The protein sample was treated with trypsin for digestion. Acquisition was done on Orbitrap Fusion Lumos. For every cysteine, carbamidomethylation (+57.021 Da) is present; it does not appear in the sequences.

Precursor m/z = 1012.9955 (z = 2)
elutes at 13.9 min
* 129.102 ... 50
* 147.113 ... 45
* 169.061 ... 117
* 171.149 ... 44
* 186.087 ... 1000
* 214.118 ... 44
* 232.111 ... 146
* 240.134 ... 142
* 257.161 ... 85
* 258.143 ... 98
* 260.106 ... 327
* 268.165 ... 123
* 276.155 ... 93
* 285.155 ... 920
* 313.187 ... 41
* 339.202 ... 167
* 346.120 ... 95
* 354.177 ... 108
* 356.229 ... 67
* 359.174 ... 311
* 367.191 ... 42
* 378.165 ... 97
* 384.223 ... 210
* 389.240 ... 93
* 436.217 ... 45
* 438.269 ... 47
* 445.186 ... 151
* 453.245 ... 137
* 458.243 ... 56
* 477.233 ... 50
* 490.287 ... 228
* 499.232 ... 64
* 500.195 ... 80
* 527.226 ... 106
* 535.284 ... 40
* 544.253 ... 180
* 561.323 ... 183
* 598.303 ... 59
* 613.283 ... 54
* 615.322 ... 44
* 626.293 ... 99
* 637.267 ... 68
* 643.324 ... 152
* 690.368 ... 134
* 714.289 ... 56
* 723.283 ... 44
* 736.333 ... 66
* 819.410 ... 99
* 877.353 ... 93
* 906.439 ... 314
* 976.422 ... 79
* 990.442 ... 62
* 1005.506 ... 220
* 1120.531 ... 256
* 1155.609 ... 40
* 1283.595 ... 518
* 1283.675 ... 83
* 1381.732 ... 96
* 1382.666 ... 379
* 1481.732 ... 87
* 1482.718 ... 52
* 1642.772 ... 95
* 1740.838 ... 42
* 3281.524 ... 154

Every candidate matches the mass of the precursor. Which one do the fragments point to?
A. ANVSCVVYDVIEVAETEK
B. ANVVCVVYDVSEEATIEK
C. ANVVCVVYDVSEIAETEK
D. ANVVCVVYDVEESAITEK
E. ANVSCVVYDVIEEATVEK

Option B.

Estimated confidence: very high, 99%
Peak identities: y1-18 (129.102) | y1 (147.113) | b2-17 (169.061) | b2 (186.087) | internal-NV (214.118) | internal-VC-28 (232.111) | a3 (257.161) | y2-18 (258.143) | internal-VC (260.106) | y2 (276.155) | b3 (285.155) | internal-NVV (313.187) | a4 (356.229) | internal-VVC (359.174) | internal-VYD (378.165) | b4 (384.223) | y3 (389.240) | internal-VVCV (458.243) | internal-VVYD (477.233) | y4 (490.287) | b5-17 (527.226) | b5 (544.253) | y5 (561.323) | b6-17 (626.293) | b6 (643.324) | y6 (690.368) | y7 (819.410) | y8 (906.439) | y9 (1005.506) | y10 (1120.531) | y11 (1283.595) | y12 (1382.666) | y13 (1481.732) | y15 (1740.838)